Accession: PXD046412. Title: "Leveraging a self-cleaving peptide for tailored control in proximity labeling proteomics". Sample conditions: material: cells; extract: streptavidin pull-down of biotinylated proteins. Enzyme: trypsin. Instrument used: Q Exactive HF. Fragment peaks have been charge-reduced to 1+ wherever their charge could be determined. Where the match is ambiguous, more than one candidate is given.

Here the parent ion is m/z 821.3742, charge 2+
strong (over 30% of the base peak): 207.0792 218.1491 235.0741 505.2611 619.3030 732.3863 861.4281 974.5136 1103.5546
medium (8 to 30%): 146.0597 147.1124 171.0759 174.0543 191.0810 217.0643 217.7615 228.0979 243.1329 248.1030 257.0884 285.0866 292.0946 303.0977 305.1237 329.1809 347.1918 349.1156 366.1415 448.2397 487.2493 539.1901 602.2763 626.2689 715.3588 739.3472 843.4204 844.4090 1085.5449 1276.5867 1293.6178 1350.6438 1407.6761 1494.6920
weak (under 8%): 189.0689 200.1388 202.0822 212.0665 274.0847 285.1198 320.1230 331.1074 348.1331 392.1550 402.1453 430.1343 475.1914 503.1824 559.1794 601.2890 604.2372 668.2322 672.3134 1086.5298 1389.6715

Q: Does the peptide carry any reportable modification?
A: Yes, it carries oxidation on M1 and oxidation to kynurenine on W5.

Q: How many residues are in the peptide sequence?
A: A total of 15 residues.

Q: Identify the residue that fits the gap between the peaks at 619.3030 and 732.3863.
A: With a residue mass of 113.0841, leucine or isoleucine (L/I) matches the gap of 113.0833.

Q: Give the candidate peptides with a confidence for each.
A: M(+15.99)SGGW(+3.99)ELELNGTEAK (prob. 0.90)

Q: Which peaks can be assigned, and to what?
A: 147.1124 = y1; 218.1491 = y2; 347.1918 = y3; 448.2397 = y4; 505.2611 = y5; 619.3030 = y6; 732.3863 = y7; 861.4281 = y8; 974.5136 = y9; 1103.5546 = y10; 1293.6178 = y11; 1350.6438 = y12; 1407.6761 = y13; 1494.6920 = y14; 235.0741 = b2; 292.0946 = b3; 349.1156 = b4; 539.1901 = b5; 668.2322 = b6; 200.1388 = y2-H2O; 329.1809 = y3-H2O; 487.2493 = y5-H2O; 601.2890 = y6-H2O; 602.2763 = y6-NH3; 715.3588 = y7-NH3; 843.4204 = y8-H2O; 844.4090 = y8-NH3; 1085.5449 = y10-H2O; 1086.5298 = y10-NH3; 1389.6715 = y13-H2O; 739.3472 = y14-NH3++; 171.0759 = b2-CH4SO; 217.0643 = b2-H2O; 228.0979 = b3-CH4SO; 274.0847 = b3-H2O; 285.1198 = b4-CH4SO; 331.1074 = b4-H2O; 475.1914 = b5-CH4SO; 604.2372 = b6-CH4SO; 207.0792 = a2; 202.0822 = internal SGG; 243.1329 = internal EL; 248.1030 = internal GW(+3.99); 305.1237 = internal GGW(+3.99); 320.1230 = internal W(+3.99)E; 392.1550 = internal SGGW(+3.99)

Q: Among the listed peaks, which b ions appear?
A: b2, b3, b4, b5 and b6.

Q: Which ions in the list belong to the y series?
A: y1, y2, y3, y4, y5, y6, y7, y8, y9, y10, y11, y12, y13 and y14.

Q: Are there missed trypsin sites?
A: No missed cleavages.